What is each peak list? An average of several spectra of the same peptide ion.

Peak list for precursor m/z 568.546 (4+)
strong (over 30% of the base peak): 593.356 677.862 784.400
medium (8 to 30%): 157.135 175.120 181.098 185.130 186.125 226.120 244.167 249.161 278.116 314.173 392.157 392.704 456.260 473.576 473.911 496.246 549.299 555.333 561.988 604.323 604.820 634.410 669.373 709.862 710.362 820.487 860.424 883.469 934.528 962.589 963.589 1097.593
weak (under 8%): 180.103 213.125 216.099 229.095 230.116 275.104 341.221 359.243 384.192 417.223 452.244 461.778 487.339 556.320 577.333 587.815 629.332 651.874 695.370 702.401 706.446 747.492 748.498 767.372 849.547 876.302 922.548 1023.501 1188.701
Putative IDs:
1. IRGEVNDVYQYNNIPHALR 99%
PTMs: none; Formula: C100H155N31O30; Theoretical neutral mass: 2270.1556 Da; Explained intensity: 51%
Marked peaks: y1 +R 175.12, y3 +AL 359.24, y5 +PH 593.36, y6 +I 706.45, y7 +N 820.49, y8 +N 934.53, y9 +Y 1097.59, y9++ 549.30, b4 456.26, b5 +V 555.33, b6 +N 669.37, b7 +D 784.40, b7++ 392.70, b8 +V 883.47, y10-NH3++ 604.82, b7-NH3 767.37, b7-NH3++ 384.19, int(AL-CO) 157.14, int(AL) 185.13, int(NN) 229.10, int(YN) 278.12, int(YNN) 392.16

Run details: Organism(s): Escherichia coli. Fragmented using HCD.